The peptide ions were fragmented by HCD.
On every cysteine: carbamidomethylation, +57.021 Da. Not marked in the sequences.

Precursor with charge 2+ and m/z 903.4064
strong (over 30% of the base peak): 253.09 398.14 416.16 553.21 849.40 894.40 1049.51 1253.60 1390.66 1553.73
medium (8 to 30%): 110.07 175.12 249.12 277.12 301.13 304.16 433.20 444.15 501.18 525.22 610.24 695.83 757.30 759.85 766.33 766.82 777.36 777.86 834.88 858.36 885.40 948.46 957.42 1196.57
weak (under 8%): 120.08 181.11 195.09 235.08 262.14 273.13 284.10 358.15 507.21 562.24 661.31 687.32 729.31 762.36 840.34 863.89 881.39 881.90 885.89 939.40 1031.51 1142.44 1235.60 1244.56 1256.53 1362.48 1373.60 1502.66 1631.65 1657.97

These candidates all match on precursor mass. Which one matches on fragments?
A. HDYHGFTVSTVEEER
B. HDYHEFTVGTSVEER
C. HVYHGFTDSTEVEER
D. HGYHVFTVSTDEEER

A, i.e. HDYHGFTVSTVEEER. Matched ions (b and y): 26 for A, 15 for B, 11 for C and 11 for D.

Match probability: 99%
Assigned peaks: {"175.12": "y1", "304.16": "y2", "433.20": "y3", "562.24": "y4", "661.31": "y5", "762.36": "y6", "849.40": "y7", "948.46": "y8", "1049.51": "y9", "1196.57": "y10", "1253.60": "y11", "1390.66": "y12", "695.83": "y12^2", "1553.73": "y13", "777.36": "y13^2", "834.88": "y14^2", "253.09": "b2", "416.16": "b3", "553.21": "b4", "610.24": "b5", "757.30": "b6", "858.36": "b7", "957.42": "b8", "1244.56": "b11", "1373.60": "b12", "1502.66": "b13", "1031.51": "y9-H2O", "1235.60": "y11-H2O", "235.08": "b2-H2O", "398.14": "b3-H2O", "840.34": "b7-H2O", "939.40": "b8-H2O", "525.22": "a4", "729.31": "a6", "894.40": "p-H2O^2", "195.09": "internal-HG", "249.12": "internal-FT", "273.13": "internal-YH-CO", "301.13": "internal-YH", "358.15": "internal-YHG", "110.07": "imm(H)", "120.08": "imm(F)", "777.86": "y13^2 isotope"}